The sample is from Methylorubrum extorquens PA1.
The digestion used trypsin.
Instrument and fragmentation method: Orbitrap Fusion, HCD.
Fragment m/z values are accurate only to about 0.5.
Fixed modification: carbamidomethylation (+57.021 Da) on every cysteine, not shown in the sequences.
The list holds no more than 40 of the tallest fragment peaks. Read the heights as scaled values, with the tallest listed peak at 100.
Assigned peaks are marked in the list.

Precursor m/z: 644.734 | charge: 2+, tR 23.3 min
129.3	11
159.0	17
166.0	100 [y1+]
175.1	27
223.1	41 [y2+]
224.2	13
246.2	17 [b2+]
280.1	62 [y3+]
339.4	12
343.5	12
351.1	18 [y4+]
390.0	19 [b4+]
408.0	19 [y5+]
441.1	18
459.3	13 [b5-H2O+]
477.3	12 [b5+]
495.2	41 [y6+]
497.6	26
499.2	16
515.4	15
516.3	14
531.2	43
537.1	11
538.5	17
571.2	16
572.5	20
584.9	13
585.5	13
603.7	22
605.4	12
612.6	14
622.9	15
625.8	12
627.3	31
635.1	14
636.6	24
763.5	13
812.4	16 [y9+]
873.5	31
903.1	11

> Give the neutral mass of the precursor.
Result 1287.453 Da; calc: (m/z − 1.00728) × 2.

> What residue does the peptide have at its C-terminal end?
Methionine, symbol M.

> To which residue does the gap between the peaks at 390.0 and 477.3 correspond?
The interval measures 87.3 and matches serine (S), residue mass 87.0.

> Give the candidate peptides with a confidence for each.
1. MNSGSGMESGAGGM(+15.99) (high, 99%)